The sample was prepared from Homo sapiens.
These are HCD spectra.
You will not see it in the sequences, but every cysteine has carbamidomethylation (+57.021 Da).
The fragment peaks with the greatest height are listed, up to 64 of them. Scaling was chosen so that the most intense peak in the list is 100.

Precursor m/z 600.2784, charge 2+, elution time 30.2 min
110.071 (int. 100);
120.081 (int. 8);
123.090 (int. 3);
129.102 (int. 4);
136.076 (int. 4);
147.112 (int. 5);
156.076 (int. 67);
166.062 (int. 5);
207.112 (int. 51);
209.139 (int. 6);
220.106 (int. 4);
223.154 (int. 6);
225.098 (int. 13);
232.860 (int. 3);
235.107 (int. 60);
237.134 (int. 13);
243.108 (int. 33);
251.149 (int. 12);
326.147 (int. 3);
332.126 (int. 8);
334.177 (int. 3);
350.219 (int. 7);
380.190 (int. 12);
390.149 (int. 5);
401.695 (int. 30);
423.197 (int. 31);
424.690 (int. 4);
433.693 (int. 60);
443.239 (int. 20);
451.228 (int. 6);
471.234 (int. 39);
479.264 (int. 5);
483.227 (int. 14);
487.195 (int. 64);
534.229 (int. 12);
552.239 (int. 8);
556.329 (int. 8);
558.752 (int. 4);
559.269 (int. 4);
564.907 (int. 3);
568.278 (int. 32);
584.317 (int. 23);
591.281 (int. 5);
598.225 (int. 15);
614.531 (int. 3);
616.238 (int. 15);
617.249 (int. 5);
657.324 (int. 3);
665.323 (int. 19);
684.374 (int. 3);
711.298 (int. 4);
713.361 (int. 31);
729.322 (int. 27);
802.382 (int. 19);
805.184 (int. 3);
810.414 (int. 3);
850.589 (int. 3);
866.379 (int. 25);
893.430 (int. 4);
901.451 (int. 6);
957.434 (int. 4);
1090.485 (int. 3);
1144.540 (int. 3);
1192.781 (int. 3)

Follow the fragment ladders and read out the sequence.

The precursor, m/z 600.2784 with charge state 2+, has neutral mass 1198.542 Da.

y ladder from the C-terminus, baseline water + proton = 19.018:
y1 156.076: +137.058 = H
y2 243.108: +87.032 = S
y4 487.195: +244.087 = possibly D + E, or M(+15.99) + P
y5 616.238: +129.043 = E
y6 729.322: +113.084 = L/I
y7 866.379: +137.057 = H
Step from the last y ion to MH+: 333.17 = residues not identified by this step

Reading from the N-terminal end, the b series starts at a proton (1.007):
b2 235.107: +234.100 = possibly A + Y, or F + S, or H + P
b3 334.177: +99.070 = V
b4 471.234: +137.057 = H
b5 584.317: +113.083 = L/I
b6 713.361: +129.044 = E
b7 810.414: +97.053 = P
From the last b ion to the whole peptide (MH+ - H2O): 371.12 = residues not identified by this step

b 810.414 plus y 243.108 differs from the neutral mass plus two protons by 147.03 = M(+15.99)

These steps get as far as [234.100]VHLEPM(ox)SH, leaving the gaps open. Mass does not tell L from I, so L stands for either.

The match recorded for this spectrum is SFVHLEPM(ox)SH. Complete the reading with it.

234.100: SF, 234.100 by calculation
Calculated mass 1198.544 Da; observed 1198.542 Da.

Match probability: 99%
Peak assignments: 110.07 (H immonium); 120.08 (F immonium); 156.08 (y1); 207.11 (a2); 209.14 (int(VH-CO)); 223.15 (int(HL-CO)); 225.10 (y2-H2O); 235.11 (b2); 237.13 (int(VH)); 243.11 (y2); 251.15 (int(HL)); 326.15 (y3-CH4SO); 332.13 (int(PM(ox)S)); 334.18 (b3); 350.22 (int(VHL)); 380.19 (int(HLE)); 401.70 (y7-CH4SO++); 423.20 (y4-CH4SO); 424.69 (y7-H2O++); 433.69 (y7++); 443.24 (a4); 451.23 (y8-CH4SO++); 471.23 (b4); 483.23 (y8++); 487.20 (y4); 552.24 (y5-CH4SO); 568.28 (precursor-CH4SO++); 584.32 (b5); 598.23 (y5-H2O); 616.24 (y5); 665.32 (y6-CH4SO); 713.36 (b6); 729.32 (y6); 802.38 (y7-CH4SO); 810.41 (b7); 866.38 (y7); 901.45 (y8-CH4SO)